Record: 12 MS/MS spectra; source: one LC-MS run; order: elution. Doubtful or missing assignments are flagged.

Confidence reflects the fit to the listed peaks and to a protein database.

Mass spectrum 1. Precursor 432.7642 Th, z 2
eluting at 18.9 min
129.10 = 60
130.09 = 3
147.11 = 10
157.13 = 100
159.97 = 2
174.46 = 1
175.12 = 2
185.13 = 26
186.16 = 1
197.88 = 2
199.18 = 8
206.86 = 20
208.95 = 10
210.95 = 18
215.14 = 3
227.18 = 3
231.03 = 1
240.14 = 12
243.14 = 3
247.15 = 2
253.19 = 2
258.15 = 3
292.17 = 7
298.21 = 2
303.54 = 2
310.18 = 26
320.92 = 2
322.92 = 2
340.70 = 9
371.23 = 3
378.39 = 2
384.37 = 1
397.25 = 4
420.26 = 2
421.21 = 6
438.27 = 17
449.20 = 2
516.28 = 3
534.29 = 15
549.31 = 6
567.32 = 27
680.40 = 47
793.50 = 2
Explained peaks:
ion	m/z
y1-H2O	129.10
y1-NH3	130.09
y1	147.11
a2	157.13
b2	185.13
internal-LL-CO	199.18
internal-LE-CO	215.14
internal-LL	227.18
internal-EK-H2O	240.14
internal-LE	243.14
internal-EK	258.15
y2-H2O	292.17
b3	298.21
y2	310.18
y5++	340.70
internal-LEK	371.23
y6++	397.25
y3-H2O	420.26
internal-EKY	421.21
y3	438.27
internal-LEKY	534.29
y4-H2O	549.31
y4	567.32
y5	680.40
Proposed peptides:
- ALLEKYK [99%]
Molecular formula: C41H69N9O11
Explained intensity: 84%
Measured neutral mass: 863.514 Da

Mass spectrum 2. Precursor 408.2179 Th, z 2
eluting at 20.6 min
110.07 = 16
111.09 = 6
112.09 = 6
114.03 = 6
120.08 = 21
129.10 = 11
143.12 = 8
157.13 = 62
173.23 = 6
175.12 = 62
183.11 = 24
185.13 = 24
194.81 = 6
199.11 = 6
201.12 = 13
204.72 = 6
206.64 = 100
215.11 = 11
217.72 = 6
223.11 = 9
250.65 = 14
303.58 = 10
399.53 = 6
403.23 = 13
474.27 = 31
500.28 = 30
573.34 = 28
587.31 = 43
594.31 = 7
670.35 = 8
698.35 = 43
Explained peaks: none made
Proposed peptides: unknown
Measured neutral mass: 814.421 Da

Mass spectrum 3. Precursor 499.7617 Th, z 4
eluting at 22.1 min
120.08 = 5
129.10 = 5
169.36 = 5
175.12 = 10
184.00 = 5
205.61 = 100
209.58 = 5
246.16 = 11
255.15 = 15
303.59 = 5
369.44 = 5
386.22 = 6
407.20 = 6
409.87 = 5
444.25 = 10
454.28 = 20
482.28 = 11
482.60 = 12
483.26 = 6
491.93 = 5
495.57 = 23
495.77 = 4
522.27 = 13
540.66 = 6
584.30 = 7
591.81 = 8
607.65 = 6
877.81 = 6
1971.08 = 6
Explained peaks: none made
Proposed peptides: no peptide assigned
Measured neutral mass: 1995.018 Da

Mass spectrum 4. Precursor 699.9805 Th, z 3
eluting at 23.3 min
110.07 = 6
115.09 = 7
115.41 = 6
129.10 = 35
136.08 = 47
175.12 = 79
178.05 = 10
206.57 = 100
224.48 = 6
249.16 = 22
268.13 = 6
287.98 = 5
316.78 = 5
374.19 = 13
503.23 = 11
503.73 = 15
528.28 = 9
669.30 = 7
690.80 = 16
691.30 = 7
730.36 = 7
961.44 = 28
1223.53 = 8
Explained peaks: none made
Proposed peptides: unassigned
Measured neutral mass: 2096.920 Da

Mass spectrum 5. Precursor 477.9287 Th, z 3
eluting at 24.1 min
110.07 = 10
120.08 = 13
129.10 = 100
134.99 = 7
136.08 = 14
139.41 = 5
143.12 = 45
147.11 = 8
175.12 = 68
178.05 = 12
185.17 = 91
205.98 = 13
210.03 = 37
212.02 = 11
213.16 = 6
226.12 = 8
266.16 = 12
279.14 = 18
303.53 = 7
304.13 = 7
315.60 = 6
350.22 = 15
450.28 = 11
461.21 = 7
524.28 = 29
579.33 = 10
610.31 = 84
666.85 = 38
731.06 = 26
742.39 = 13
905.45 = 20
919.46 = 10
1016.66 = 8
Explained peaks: none made
Proposed peptides: unidentified
Measured neutral mass: 1430.764 Da

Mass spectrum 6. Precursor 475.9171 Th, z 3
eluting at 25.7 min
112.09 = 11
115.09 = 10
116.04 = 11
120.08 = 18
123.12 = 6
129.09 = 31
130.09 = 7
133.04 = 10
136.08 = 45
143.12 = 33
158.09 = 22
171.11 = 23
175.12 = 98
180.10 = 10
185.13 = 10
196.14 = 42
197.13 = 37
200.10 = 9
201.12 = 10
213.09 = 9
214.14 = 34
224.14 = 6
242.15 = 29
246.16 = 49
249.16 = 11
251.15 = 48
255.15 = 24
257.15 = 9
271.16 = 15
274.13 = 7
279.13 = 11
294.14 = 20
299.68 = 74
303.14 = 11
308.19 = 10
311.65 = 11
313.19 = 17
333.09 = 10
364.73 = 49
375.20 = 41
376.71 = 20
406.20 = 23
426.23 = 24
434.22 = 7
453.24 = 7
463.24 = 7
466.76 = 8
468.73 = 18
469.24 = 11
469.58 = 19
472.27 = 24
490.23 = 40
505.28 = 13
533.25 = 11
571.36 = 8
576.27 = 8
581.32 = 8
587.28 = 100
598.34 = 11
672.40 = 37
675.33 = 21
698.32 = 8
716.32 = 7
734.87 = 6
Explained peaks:
ion	m/z
imm. R-NH3	112.09
a2	143.12
y1-NH3	158.09
b2	171.11
y1	175.12
internal-AAG	200.10
y2	246.16
y5++	294.14
internal-LQA	313.19
y3	375.20
y4	490.23
y5	587.28
y6-H2O	698.32
y6	716.32
Proposed peptides:
- AVLQAAGVEPDEAR [99%]
Molecular formula: C60H100N18O22
Explained intensity: 35%
Measured neutral mass: 1424.729 Da

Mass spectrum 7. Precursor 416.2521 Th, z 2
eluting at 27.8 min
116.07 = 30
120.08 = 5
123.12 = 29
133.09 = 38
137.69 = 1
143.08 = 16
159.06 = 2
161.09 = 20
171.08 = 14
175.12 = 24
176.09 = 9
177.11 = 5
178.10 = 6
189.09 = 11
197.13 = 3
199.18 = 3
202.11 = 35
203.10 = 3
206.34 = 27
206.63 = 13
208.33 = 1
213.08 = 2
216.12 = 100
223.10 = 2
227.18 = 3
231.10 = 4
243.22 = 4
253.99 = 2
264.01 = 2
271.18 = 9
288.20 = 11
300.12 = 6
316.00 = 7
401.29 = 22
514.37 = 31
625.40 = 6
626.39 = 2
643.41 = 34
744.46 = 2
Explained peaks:
ion	m/z
a2	161.09
b2-H2O	171.08
y1	175.12
b2	189.09
y5-H2O	625.40
y5-NH3	626.39
y5	643.41
y6	744.46
Proposed peptides:
- STLILER [45%]
Measured neutral mass: 830.490 Da

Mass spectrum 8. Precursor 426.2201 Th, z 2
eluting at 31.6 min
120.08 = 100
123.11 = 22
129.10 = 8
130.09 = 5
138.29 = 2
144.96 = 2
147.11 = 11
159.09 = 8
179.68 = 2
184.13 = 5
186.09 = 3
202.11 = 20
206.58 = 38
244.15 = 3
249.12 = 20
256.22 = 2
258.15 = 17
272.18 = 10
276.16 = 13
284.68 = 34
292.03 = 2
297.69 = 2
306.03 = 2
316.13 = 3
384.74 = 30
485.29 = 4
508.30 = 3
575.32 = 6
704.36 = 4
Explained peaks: none made
Proposed peptides: no confident match
Measured neutral mass: 850.426 Da

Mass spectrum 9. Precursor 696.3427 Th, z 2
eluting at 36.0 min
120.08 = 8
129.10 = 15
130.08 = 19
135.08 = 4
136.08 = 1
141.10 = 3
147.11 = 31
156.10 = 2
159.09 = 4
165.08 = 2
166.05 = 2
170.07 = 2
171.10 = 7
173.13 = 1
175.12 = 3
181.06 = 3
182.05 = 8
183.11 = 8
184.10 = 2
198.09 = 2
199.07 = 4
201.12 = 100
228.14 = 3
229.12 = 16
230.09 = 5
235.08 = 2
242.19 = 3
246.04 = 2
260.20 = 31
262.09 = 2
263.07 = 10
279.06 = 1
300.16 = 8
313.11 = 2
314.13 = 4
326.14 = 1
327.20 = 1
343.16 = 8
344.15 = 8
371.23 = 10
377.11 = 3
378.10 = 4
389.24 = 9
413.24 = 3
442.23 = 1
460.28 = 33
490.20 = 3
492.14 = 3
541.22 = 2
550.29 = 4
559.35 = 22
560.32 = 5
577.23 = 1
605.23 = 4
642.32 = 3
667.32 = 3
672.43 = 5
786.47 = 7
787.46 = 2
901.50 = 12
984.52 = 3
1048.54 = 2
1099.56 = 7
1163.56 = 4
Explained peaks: none made
Proposed peptides: unidentified
Measured neutral mass: 1390.671 Da

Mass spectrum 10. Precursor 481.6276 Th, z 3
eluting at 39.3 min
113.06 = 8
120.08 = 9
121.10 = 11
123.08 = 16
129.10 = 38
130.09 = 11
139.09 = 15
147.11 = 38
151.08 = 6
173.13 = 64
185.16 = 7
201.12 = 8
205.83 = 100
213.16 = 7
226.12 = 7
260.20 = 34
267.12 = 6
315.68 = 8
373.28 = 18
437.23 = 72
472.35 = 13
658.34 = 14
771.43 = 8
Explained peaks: none made
Proposed peptides: none found
Measured neutral mass: 1441.861 Da

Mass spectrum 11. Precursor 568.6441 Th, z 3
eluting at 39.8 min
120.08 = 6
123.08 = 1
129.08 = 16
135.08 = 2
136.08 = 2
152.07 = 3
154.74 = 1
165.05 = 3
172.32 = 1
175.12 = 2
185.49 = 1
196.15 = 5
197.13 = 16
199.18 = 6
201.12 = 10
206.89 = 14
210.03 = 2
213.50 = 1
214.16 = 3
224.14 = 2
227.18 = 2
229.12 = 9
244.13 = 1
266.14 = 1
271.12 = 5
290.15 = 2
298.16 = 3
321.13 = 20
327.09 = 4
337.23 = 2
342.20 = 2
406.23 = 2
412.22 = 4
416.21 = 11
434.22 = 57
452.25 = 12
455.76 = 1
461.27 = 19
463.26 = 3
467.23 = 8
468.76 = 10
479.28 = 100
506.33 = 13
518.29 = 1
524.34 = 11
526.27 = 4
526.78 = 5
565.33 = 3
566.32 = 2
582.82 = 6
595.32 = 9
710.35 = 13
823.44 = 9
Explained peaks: none made
Proposed peptides: not identified
Measured neutral mass: 1702.910 Da

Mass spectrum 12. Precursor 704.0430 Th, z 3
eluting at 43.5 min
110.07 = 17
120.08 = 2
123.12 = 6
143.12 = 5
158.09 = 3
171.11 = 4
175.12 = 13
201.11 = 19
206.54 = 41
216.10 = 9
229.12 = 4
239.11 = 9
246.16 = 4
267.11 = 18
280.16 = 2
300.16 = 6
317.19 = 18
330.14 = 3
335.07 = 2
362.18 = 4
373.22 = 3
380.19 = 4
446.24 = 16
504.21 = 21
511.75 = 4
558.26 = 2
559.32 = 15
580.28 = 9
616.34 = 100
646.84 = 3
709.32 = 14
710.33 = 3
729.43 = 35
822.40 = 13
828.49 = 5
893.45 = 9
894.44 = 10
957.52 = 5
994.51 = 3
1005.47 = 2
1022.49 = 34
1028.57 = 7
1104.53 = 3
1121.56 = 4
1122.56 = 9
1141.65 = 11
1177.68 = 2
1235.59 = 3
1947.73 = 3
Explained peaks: none made
Proposed peptides: unassigned
Measured neutral mass: 2109.107 Da

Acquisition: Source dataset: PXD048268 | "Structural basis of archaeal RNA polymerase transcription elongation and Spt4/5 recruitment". Organism of origin: Pyrococcus furiosus. Structure-function study of archaeal RNA polymerase and Spt4/5 in Pyrococcus furiosus. Affinity purification-mass spectrometry compared His-tagged RNA polymerase (rpoD-tagged strain) pulldowns with a His-tag-only control strain to identify interacting proteins, four replicates each. Conditions of this sample: material: His-tag affinity eluate from cell lysate; genotype: His-tagged rpoD (RNA polymerase subunit D); treatment: pulldown bait: His-tagged RNA polymerase; time: 12 hours growth; medium: half-strength SME with yeast extract, peptone, pyruvate; setting: 95 °C, anaerobic. Enzyme used for proteolysis: trypsin. These spectra were measured on Q Exactive HF.